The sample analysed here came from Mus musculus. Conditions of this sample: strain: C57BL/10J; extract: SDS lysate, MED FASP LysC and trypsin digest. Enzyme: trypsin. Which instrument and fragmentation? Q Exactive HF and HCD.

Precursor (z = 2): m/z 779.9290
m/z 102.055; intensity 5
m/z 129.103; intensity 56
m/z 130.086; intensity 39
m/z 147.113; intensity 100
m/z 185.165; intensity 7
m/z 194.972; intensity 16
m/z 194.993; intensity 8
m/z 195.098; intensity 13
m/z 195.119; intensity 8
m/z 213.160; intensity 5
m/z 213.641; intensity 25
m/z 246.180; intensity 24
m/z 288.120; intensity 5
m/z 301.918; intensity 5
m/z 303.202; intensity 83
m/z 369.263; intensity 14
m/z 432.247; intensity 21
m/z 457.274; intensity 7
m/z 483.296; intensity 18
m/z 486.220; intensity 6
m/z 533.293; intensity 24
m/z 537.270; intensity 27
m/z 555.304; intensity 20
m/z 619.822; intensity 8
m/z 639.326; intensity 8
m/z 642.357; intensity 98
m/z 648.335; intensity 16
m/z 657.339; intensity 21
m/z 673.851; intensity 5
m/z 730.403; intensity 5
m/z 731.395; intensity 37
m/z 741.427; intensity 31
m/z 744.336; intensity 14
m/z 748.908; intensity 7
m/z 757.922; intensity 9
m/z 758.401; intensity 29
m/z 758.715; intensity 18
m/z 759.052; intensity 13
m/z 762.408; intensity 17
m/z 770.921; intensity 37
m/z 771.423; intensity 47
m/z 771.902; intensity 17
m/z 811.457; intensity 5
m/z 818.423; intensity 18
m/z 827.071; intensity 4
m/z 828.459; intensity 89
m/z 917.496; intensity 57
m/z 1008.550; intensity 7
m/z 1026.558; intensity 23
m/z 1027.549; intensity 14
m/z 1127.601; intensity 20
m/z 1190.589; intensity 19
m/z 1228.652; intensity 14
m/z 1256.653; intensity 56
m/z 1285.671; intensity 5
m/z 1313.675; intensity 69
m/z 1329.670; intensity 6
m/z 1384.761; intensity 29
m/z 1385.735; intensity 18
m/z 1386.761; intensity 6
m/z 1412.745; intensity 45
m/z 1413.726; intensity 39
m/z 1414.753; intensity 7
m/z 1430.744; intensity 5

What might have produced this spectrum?
1. VIRSADVSPTTEGVK (prob. 99%)

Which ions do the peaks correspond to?
102.055 = Imm-E, 129.103 = y(1)-H2O, 130.086 = y(1)-NH3, 147.113 = y(1), 185.165 = a(2), 213.160 = b(2), 246.180 = y(2), 288.120 = int TEG, 303.202 = y(3), 369.263 = b(3), 432.247 = y(4), 486.220 = int PTTEG, 533.293 = y(5), 555.304 = b(11)-H2O 2+, 619.822 = b(12)-H2O 2+, 642.357 = b(6), 648.335 = b(13)-H2O 2+, 657.339 = b(13) 2+, 673.851 = y(13) 2+, 731.395 = y(7), 741.427 = b(7), 770.921 = precursor-H2O 2+, 771.423 = precursor-NH3 2+, 818.423 = y(8), 828.459 = b(8), 917.496 = y(9), 1008.550 = b(10)-H2O, 1026.558 = b(10), 1127.601 = b(11), 1190.589 = y(12), 1228.652 = a(12), 1256.653 = b(12), 1285.671 = a(13), 1313.675 = b(13), 1329.670 = y(13)-NH3, 1412.745 = b(14)